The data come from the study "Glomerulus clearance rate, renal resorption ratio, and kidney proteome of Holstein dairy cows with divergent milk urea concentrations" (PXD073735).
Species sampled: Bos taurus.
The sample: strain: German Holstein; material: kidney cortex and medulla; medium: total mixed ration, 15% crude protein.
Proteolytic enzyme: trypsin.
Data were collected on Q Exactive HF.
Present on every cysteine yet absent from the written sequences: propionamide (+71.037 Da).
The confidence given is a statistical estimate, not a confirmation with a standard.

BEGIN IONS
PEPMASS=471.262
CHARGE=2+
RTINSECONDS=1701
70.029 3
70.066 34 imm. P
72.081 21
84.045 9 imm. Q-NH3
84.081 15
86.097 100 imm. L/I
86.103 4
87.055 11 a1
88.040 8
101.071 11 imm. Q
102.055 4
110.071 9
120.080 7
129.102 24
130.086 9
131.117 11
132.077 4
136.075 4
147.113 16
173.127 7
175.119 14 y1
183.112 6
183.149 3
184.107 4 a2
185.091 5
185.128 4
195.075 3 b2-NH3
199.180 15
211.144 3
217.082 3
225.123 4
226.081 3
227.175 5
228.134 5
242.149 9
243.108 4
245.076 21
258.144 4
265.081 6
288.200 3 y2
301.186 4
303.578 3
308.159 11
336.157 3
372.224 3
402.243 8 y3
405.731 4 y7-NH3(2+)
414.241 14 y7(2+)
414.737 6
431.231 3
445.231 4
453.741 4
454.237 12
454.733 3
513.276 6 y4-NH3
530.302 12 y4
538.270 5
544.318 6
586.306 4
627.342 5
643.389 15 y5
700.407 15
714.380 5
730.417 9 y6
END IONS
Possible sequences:
1) NPSIQNLR [99%]
Modifications: none
Molecular formula: C39H68N14O13
Monoisotopic mass: 940.5090 Da
Organism: Bos taurus
Neutral mass: 940.509 Da